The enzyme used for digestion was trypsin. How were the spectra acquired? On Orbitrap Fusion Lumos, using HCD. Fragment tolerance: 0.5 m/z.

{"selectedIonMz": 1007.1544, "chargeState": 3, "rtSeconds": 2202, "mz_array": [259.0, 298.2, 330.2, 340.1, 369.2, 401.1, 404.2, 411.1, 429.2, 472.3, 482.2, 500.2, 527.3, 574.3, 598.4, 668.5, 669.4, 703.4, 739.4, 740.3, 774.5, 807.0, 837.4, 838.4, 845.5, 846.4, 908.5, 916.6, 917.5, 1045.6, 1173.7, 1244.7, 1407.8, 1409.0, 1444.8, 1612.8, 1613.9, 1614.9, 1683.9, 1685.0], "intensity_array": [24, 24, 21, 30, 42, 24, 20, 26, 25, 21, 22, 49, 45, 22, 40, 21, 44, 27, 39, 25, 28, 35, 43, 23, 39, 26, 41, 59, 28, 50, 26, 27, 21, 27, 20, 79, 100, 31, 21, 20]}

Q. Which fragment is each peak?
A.
b2 259.0
a3 330.2
b3-H2O 340.1
y4 404.2
b4-H2O 411.1
b4 429.2
a5 472.3
b5-H2O 482.2
b5 500.2
y6 574.3
b7 668.5
y7 703.4
b8 739.4
b8 iso1 740.3
y8 774.5
y17 2+ 807.0
y9 845.5
y9 iso1 846.4
y10 916.6
y10 iso1 917.5
y11 1045.6
y12 1173.7
y13 1244.7
b15 1407.8
y15 1444.8
y17 1612.8
y18 1683.9
y18 iso1 1685.0

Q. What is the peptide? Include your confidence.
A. EEVAAPAAPATEQAAPAEAAQEAAAEAVDAAK
Confidence in the match: 99%

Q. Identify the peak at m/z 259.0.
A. You are looking at b2 at m/z 259.0, which corresponds to the first 2 residues (EE), charge 1+.

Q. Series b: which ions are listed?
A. b2, b4, b5, b7, b8 and b15.